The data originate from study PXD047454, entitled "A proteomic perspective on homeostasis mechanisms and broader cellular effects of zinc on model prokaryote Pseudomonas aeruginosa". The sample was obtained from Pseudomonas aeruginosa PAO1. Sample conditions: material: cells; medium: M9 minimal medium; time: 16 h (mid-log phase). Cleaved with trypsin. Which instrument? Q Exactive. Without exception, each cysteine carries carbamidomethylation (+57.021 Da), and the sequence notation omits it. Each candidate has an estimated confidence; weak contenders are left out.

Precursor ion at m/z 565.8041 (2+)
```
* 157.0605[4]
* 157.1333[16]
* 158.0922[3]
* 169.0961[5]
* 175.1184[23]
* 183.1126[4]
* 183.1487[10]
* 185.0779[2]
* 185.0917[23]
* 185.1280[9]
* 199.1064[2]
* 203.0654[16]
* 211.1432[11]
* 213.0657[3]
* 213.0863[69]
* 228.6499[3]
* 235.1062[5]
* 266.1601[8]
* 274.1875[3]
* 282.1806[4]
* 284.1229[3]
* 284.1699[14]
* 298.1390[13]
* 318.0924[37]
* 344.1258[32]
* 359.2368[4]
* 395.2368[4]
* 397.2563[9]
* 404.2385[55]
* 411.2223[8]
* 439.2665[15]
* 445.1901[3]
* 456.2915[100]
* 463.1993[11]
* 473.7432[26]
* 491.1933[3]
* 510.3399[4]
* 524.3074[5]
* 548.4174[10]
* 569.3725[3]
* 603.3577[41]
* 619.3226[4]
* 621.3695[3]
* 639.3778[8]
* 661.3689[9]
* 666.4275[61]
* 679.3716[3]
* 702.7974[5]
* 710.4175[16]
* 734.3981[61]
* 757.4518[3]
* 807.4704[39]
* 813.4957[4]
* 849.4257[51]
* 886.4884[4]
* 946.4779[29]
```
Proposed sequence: LAPDMFPLAR
P(correct): 99%
Lower-ranked matches: none
Molecular formula: C52H83N13O13S; Calculated mass: 1129.5954 Da; Precursor mass error: -1.5 ppm; Intensity explained: 58%; Protein: DUF1993 domain-containing protein (PA0055, Q9I777); Residues: 46-55; Protein's organism: Pseudomonas aeruginosa; Precursor neutral mass: 1129.594 Da; Order not shown by the fragments: L1-A2, L8-A9
Fragment assignments: 157.1333 = a2 | 158.0922 = y1-17 | 169.0961 = internal-AP | 175.1184 = y1 | 183.1487 = internal-PL-28 | 185.0917 = internal-PD-28 | 185.1280 = b2 | 211.1432 = internal-PL | 213.0863 = internal-PD | 282.1806 = b3 | 284.1229 = internal-APD | 344.1258 = internal-PDM | 359.2368 = y3 | 439.2665 = y4-17 | 456.2915 = y4 | 473.7432 = y8^2 | 491.1933 = internal-PDMF | 603.3577 = y5 | 734.3981 = y6 | 849.4257 = y7 | 946.4779 = y8